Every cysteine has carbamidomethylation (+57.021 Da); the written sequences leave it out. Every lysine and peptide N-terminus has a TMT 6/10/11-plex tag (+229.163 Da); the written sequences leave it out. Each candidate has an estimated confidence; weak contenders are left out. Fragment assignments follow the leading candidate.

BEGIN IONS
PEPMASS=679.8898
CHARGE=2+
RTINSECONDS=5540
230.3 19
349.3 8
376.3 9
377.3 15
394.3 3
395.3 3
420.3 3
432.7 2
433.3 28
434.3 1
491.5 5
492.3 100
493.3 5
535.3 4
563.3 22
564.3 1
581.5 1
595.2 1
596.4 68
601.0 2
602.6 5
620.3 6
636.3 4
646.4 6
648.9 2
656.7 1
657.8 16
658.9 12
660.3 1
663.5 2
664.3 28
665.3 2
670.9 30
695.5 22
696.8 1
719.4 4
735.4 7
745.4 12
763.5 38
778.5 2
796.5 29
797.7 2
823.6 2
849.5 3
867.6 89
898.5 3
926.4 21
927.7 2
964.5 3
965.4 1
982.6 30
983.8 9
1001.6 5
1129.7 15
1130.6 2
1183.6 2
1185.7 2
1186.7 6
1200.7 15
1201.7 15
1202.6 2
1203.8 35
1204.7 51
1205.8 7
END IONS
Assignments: 349.3 a1; 376.3 y1; 377.3 b1; 433.3 y2; 434.3 y2 M+1; 492.3 b2; 493.3 b2 M+1; 535.3 a3; 563.3 b3; 564.3 b3 M+1; 596.4 y3; 636.3 a4; 646.4 b4-H2O; 664.3 b4; 665.3 b4 M+1; 670.9 prec-H2O^2+; 695.5 y4; 735.4 a5; 745.4 b5-H2O; 763.5 b5; 778.5 y5-H2O; 796.5 y5; 797.7 y5 M+1; 849.5 y6-H2O; 867.6 y6; 898.5 a6; 926.4 b6; 964.5 y7-H2O; 965.4 y7-H2O M+1; 982.6 y7; 983.8 y7 M+1
Assignment: FDATVYGK
Match confidence: 0.99
Molecular formula: C58[13C]8H101N11[15N]2O17
Calculated mass: 1357.7647 Da
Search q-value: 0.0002
Neutral mass: 1357.765 Da
Order not fixed by the main ion series: none

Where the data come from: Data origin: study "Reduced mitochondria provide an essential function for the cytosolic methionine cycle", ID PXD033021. The sample was obtained from Paratrimastix pyriformis. Recorded for this sample: material: cells; tmt channels: differential centrifugation subcellular fractions (LOPIT). Enzyme used for proteolysis: trypsin. The instrument was Orbitrap Fusion, and the fragmentation method was CID. Fragment tolerance: 0.5 m/z.